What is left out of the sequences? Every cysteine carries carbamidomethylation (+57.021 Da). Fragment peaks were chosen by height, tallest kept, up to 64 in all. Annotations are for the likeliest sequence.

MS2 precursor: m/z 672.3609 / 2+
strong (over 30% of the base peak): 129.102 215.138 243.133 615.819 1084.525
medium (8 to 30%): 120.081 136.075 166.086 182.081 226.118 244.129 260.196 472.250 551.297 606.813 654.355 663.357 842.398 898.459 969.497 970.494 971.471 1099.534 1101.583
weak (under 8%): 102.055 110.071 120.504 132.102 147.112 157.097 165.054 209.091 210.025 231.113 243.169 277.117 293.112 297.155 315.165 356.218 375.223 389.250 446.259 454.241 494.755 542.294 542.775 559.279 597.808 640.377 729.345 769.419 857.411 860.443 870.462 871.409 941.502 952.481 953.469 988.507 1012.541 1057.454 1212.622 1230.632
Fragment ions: 132.102 -> y(1) +L | 260.196 -> y(2) +K | 375.223 -> y(3) +D | 446.259 -> y(4) +A | 860.443 -> y(7) +REE | 988.507 -> y(8) +Q | 494.755 -> y(8) 2+ | 1101.583 -> y(9) +L | 551.297 -> y(9) 2+ | 1230.632 -> y(10) +E | 615.819 -> y(10) 2+ | 243.133 -> b(2) +IE | 356.218 -> b(3) +L | 640.377 -> b(5) +QR | 769.419 -> b(6) +E | 898.459 -> b(7) +E | 969.497 -> b(8) +A | 1084.525 -> b(9) +D | 1212.622 -> b(10) +K | 606.813 -> b(10) 2+ | 243.169 -> y(2)-NH3 | 970.494 -> y(8)-H2O | 971.471 -> y(8)-NH3 | 542.294 -> y(9)-H2O 2+ | 597.808 -> b(10)-H2O 2+ | 215.138 -> a(2) | 870.462 -> a(7) | 941.502 -> a(8) | 663.357 -> p-H2O 2+ | 244.129 -> int(DK) | 315.165 -> int(ADK) | 102.055 -> imm(E)
First choice: IELQREEADKL (confidence 0.99)
Modifications: none
Chemical formula: C57H98N16O21
Monoisotopic mass: 1342.7092 Da
Mass error: -1.5 ppm
Share of listed intensity explained: 59%
Bonds covered: 10 of 10
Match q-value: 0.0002
Observed mass: 1342.707 Da

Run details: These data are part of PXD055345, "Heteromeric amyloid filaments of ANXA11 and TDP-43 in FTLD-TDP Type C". Sampled organism(s): Homo sapiens. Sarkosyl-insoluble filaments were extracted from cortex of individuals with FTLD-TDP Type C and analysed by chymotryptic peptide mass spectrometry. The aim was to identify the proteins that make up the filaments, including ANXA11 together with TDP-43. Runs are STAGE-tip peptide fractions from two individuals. Experimental condition: material: prefrontal cortex, sarkosyl-insoluble filament extract; clinical group: FTLD-TDP type C; extract: sarkosyl-insoluble, chymotrypsin digest; fraction: 1. Enzyme used for proteolysis: chymotrypsin. Instrument = Q Exactive Plus; fragmentation = HCD.